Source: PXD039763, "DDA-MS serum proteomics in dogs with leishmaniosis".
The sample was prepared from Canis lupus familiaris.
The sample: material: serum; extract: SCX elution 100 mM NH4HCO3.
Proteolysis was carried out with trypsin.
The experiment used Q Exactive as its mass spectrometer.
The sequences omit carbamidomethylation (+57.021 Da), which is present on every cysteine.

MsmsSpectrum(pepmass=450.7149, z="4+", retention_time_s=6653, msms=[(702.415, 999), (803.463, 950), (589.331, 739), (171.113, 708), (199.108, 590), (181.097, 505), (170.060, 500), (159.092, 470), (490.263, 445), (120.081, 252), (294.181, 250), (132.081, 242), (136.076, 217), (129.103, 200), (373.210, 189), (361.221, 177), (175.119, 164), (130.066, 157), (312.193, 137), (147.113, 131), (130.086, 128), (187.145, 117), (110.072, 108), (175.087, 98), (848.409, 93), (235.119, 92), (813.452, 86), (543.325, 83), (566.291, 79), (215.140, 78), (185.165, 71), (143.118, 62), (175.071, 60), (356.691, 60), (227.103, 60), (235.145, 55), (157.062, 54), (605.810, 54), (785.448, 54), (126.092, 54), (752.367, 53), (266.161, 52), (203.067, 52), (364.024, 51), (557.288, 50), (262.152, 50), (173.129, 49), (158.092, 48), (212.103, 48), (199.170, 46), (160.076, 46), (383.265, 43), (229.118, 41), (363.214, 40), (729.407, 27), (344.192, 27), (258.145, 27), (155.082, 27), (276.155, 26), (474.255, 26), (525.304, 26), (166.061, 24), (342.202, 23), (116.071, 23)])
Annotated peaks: y1 +K 147.113 | y2 +E 276.155 | y3 +P 373.210 | y4 +T 474.255 | y7 +PNY 848.409 | y9^2+ +HK 557.288 | y10^2+ +P 605.810 | y1-H2O 129.103 | y1-NH3 130.086 | y2-H2O 258.145 | y2-NH3^2+ 130.066 | y4-NH3^2+ 229.118 | Imm-H 110.072 | Imm-Y 136.076 | Imm-W 159.092
Proposed sequence: WSDNSPHKPNYTPEK 0.99
Modifications: none
Formula: C80H114N22O26
Calculated mass: 1798.8275 Da
Mass error: +1.7 ppm
Matched intensity: 18%
Neutral mass: 1798.830 Da
Order not fixed by the main ion series: W1-S5, H7-K8, P9-Y11